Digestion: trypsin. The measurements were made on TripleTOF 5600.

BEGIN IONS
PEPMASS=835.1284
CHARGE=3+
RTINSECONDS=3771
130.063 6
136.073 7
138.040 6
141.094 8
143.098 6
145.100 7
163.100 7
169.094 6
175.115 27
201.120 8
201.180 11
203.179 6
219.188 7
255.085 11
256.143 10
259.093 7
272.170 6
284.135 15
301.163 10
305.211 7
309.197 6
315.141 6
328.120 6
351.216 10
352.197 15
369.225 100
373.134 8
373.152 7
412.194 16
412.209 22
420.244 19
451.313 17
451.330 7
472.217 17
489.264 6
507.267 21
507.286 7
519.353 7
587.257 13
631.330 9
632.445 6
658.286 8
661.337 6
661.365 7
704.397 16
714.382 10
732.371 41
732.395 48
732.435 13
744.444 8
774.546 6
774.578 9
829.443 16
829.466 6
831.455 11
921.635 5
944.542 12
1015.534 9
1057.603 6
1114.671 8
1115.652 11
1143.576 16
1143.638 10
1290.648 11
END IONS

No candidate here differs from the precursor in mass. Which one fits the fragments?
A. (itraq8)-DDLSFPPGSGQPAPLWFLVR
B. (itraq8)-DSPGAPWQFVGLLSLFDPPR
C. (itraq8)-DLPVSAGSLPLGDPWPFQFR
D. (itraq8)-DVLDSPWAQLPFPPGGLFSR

Final answer: B, (itraq8)-DSPGAPWQFVGLLSLFDPPR. The number of matched b and y ions is 2 for A, 12 for B, 2 for C and 2 for D.

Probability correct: 99%
Ion assignments: {"272.17": "y2", "369.23": "y3", "631.33": "y5", "1057.60": "y9", "420.24": "b1", "507.27": "b2", "661.34": "b4", "732.37": "b5", "829.44": "b6", "1015.53": "b7", "1143.58": "b8", "1290.65": "b9", "351.22": "y3-H2O", "352.20": "y3-NH3", "489.26": "b2-H2O", "714.38": "b5-H2O", "305.21": "tag ion"}